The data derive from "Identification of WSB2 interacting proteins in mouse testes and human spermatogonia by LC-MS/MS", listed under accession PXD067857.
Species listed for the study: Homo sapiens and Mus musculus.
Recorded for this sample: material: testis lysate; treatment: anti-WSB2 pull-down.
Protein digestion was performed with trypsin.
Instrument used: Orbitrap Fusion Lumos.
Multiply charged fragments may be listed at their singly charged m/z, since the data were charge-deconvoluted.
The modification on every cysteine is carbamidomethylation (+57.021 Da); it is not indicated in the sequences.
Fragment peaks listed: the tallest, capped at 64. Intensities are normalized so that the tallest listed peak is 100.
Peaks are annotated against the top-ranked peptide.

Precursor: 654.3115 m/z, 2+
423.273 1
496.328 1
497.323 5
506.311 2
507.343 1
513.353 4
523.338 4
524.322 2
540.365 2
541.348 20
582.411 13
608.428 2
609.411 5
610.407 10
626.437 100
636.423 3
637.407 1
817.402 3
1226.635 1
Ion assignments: 817.402 (y7)
Putative peptide: FAASNPCGSIQR - toss-up